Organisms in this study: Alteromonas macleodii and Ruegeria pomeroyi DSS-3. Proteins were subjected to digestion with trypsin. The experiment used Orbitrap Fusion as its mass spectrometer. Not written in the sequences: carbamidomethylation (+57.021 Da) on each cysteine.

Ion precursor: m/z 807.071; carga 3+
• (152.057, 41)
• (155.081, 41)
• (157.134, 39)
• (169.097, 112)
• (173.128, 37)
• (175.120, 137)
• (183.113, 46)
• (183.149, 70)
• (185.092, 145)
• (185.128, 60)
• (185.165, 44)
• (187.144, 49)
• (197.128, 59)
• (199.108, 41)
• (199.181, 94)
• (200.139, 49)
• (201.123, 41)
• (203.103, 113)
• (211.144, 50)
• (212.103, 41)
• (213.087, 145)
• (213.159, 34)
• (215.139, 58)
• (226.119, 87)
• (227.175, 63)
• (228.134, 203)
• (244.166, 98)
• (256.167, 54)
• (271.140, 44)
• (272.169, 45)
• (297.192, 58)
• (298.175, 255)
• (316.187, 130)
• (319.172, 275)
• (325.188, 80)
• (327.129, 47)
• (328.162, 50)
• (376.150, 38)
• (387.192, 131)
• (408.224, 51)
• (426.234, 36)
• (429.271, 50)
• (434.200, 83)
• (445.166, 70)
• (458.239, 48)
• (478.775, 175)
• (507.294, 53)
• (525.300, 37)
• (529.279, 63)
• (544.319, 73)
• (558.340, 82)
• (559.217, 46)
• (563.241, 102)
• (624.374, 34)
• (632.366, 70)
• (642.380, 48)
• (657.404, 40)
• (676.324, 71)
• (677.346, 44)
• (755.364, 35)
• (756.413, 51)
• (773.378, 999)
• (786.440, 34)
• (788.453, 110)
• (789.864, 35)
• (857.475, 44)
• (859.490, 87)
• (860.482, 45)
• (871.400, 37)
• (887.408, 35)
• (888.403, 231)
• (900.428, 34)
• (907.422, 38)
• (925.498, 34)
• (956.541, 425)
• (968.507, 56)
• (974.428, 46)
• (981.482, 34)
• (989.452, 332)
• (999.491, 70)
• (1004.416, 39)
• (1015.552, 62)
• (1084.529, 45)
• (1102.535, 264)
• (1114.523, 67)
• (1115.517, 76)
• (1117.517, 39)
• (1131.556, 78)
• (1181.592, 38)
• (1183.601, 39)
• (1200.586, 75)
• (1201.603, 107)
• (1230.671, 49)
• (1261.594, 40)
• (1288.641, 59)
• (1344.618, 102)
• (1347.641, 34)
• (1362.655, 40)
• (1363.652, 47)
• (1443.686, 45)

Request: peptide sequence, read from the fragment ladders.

Neutral precursor mass: 2418.191 Da, from m/z 807.071 at charge 3+.

y ladder as read from the C-terminus, with water plus a proton (19.018) as the base:
y1 175.120: +156.102 = R
y3 319.172: +144.052 = a gap that may be G + S (this step gives no order)
y4 434.200: +115.028 = D
y5 563.241: +129.041 = E
y6 676.324: +113.083 = L/I
y7 773.378: +97.054 = P
y8 888.403: +115.025 = D
y9 989.452: +101.049 = T
y10 1102.535: +113.083 = L/I
y11 1201.603: +99.068 = V
y12 1288.641: +87.038 = S
Final y -> MH+: 1130.56 = an unread stretch

b ladder, read from the N-terminal end, beginning with a proton (1.007):
b2 203.103: +202.096 = a gap that may be A + M, or T + T (this step gives no order)
b3 316.187: +113.084 = L/I
b4 429.271: +113.084 = L/I
b? 642.380: +213.109 = a gap that may be G + R, or N + V (this step gives no order)
b? 968.507: +326.127 = maybe Y + Y
b? 1131.556: +163.049 = Y

These singly charged ions give only part of the sequence: <gap 202.096>LL<gap 213.109><gap 326.127>YSVLTDPLED<gap 144.052>R. Each L may be isoleucine.

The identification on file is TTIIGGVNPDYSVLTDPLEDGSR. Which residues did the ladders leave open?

202.096 Da is TT, whose residues add up to 202.095.
213.109 Da is GGV, whose residues add up to 213.111.
326.127 Da is NPD, whose residues add up to 326.123.
144.052 Da is GS, whose residues add up to 144.053.
Peptide mass: 2418.191 Da (calculated).

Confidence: 99%
Peak assignments: 175.120 is y1, 319.172 is y3, 434.200 is y4, 563.241 is y5, 676.324 is y6, 773.378 is y7, 387.192 is y7++, 888.403 is y8, 989.452 is y9, 1102.535 is y10, 1201.603 is y11, 1288.641 is y12, 203.103 is b2, 316.187 is b3, 429.271 is b4, 642.380 is b7, 968.507 is b10, 1131.556 is b11, 755.364 is y7-H2O, 1084.529 is y10-H2O, 1183.601 is y11-H2O, 185.092 is b2-H2O, 298.175 is b3-H2O, 525.300 is b6-H2O, 624.374 is b7-H2O, 1200.586 is b12-H2O, 183.149 is internal PL-CO, 185.165 is internal VL-CO, 187.144 is internal TI-CO, 197.128 is internal TI-H2O, 199.181 is internal II-CO, 211.144 is internal PL, 212.103 is internal NP, 213.087 is internal PD, 213.159 is internal VL, 215.139 is internal TI, 227.175 is internal II, 228.134 is internal IGG, 271.140 is internal GVN, 327.129 is internal NPD, 328.162 is internal GGVN, 376.150 is internal PDY